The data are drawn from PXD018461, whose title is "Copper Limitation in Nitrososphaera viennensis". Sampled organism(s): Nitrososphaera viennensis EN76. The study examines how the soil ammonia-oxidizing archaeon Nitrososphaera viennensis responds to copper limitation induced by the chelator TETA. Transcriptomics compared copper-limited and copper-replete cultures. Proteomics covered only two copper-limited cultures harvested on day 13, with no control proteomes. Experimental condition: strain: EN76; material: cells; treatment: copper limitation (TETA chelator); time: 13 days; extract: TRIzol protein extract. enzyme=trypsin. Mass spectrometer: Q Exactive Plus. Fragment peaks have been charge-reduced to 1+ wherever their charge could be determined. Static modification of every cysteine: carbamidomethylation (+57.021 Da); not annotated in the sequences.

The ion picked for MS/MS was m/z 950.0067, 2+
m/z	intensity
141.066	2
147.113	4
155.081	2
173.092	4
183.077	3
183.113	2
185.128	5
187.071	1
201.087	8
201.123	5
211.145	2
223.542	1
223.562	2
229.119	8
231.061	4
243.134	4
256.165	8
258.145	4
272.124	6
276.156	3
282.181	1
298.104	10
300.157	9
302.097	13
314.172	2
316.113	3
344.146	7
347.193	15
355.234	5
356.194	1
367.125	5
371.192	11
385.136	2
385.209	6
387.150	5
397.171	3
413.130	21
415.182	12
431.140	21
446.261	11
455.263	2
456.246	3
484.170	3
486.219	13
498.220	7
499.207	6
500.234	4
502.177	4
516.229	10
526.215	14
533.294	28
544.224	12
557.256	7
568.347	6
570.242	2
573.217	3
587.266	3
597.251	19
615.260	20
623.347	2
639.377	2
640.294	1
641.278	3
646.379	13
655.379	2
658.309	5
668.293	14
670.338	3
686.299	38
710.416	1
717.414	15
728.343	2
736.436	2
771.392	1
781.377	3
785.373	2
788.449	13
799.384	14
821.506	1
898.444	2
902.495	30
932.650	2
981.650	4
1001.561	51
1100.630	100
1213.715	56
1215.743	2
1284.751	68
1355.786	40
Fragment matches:
- y11, 1100.63
- y13, 1284.75
- y12, 1213.72
- y10, 1001.56
- y14, 1355.79
- b7, 686.30
- y9, 902.50
- y5, 533.29
- b4-H2O, 413.13
- b4, 431.14
- b6, 615.26
- b6-H2O, 597.25
- y3, 347.19
- y7, 717.41
- b5-H2O, 526.22
- b8, 799.38
- b7-H2O, 668.29
- internal ADD, 302.10
- y6, 646.38
- y8, 788.45
- b5, 544.22
- internal ADDL, 415.18
- internal DLAA, 371.19
- y4, 446.26
- a5, 516.23
- b3-H2O, 298.10
- internal DLA, 300.16
- b2, 201.09
- internal DL, 229.12
- internal LAA, 256.17
- internal DDL, 344.15
- internal LA, 185.13
- internal AAIV, 355.23
- internal LS, 201.12
- a7, 658.31
- a2, 173.09
- y2-H2O, 258.15
- internal DD, 231.06
- y1, 147.11
- a6, 587.27
- b8-H2O, 781.38
- b3, 316.11
- y2, 276.16
- b2-H2O, 183.08
- b9, 898.44
- internal LS-H2O, 183.11
- internal AD, 187.07
- a8, 771.39
- internal VNAA, 356.19
Peptide: EADDLAAIVVNAALSVAEK
How sure: 0.99
Formula: C82H139N21O30
Monoisotopic mass: 1897.9997 Da
Precursor error: -0.4 ppm
Protein's organism: Nitrososphaera viennensis
Neutral mass: 1897.999 Da